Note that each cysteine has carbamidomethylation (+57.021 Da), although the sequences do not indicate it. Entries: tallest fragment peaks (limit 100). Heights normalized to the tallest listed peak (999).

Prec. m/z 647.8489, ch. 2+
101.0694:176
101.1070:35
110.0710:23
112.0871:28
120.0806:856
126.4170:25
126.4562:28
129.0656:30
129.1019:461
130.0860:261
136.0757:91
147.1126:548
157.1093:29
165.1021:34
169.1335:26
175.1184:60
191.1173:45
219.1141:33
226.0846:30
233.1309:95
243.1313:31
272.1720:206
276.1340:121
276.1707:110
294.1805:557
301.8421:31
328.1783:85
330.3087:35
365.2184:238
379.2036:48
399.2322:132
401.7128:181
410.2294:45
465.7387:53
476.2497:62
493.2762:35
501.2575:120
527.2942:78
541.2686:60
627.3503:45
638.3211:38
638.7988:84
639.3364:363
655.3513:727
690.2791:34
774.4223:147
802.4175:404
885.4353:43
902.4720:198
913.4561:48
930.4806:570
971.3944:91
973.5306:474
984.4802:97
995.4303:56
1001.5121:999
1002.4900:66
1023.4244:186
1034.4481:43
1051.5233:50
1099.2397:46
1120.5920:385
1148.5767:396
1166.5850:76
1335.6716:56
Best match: RIEQQFQAFK
Chance of being right: 99%
Modifications: none | Mass error: +0.2 ppm | Bonds covered: 7 of 9 | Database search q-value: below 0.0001 | Organism: Sordaria macrospora | Order not fixed by the main ion series: R1-E3
Peak identities: 147.1126: y(1) | 294.1805: y(2) | 365.2184: y(3) | 493.2762: y(4) | 399.2322: b(3) | 527.2942: b(4) | 655.3513: b(5) | 328.1783: b(5)^2 | 802.4175: b(6) | 401.7128: b(6)^2 | 930.4806: b(7) | 465.7387: b(7)^2 | 1001.5121: b(8) | 501.2575: b(8)^2 | 1148.5767: b(9) | 129.1019: y(1)-H2O | 130.0860: y(1)-NH3 | 276.1707: y(2)-H2O | 476.2497: y(4)-NH3 | 638.3211: b(5)-NH3 | 913.4561: b(7)-NH3 | 984.4802: b(8)-NH3 | 774.4223: a(6) | 1120.5920: a(9) | 639.3364: p-NH3^2 | 191.1173: internal AF-CO | 219.1141: internal AF | 243.1313: internal IE | 276.1340: internal QF | 101.0694: immonium Q | 101.1070: immonium K | 112.0871: immonium R-NH3 | 120.0806: immonium F

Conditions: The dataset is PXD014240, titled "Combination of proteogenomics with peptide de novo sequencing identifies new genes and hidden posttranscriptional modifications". This sample is of Sordaria macrospora origin. Sample conditions: strain: R19027 (wild type); genotype: wild type; genome: PRJNA391581; material: mycelium; time: 7 days; medium: BMM liquid medium; method: trypsin digestion, pH 8. Enzyme: trypsin.